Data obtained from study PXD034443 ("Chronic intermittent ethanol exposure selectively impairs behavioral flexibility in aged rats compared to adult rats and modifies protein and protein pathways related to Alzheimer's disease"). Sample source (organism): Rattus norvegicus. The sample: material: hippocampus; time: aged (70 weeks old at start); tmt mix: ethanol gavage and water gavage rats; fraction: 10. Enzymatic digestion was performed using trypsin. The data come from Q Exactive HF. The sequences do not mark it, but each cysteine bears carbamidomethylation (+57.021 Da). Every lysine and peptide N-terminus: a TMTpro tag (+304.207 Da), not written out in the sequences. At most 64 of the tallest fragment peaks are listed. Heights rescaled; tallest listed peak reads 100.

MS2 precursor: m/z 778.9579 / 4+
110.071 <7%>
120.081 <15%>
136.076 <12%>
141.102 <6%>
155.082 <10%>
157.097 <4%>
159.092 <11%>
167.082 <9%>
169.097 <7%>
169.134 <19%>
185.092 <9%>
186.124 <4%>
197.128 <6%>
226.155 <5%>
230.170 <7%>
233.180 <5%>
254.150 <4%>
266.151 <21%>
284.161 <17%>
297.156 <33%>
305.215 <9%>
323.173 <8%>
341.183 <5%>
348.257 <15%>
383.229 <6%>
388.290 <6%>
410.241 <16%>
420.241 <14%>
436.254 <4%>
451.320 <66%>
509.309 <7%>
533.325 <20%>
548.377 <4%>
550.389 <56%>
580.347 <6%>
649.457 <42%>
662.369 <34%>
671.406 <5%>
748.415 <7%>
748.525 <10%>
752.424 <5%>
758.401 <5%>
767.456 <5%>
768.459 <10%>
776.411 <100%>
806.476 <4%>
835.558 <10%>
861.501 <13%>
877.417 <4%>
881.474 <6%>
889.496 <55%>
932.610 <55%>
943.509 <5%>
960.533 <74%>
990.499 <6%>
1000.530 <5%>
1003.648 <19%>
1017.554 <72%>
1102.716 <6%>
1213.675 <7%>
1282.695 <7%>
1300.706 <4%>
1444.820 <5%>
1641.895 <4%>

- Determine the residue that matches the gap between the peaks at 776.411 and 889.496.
  The interval measures 113.085 and matches leucine or isoleucine (L/I), residue mass 113.084.

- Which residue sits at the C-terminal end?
  K (lysine).

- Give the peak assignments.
  y1	451.32
y2	550.39
y3	649.46
y4	748.53
y5	835.56
y6	932.61
y7	1003.65
y8	1102.72
b1	420.24
b2	533.33
b3	662.37
b4	776.41
b5	889.50
b6	960.53
b7	1017.55
b9	1213.68
b10	1300.71
b4-H2O	758.40
b6-NH3	943.51
b7-NH3	1000.53
b10-H2O	1282.70
a4	748.42
a5	861.50
internal PA-CO	141.10
internal GP	155.08
internal PS-CO	157.10
internal PS-H2O	167.08
internal PA	169.10
internal PV-CO	169.13
internal PS	185.09
internal PV	197.13
internal GPV	254.15
internal PVS-H2O	266.15
internal PVS	284.16
internal PAQ	297.16
internal GPVS	341.18
internal PSVV	383.23
internal PAQL	410.24
internal PAQLV	509.31
internal PAQLVA	580.35
tag ion	305.22

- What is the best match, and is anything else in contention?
  DLENLAGPVSLSTPAQLVAPSVVVK
Estimated confidence: 99%

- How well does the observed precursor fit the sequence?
  Calculated m/z: 778.9583; error: -0.5 ppm.

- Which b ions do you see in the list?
  b1, b2, b3, b4, b5, b6, b7, b9 and b10.

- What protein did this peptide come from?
  Lipopolysaccharide-responsive and beige-like anchor protein (Lrba, A0A0G2JYR4), residues 2085 to 2109.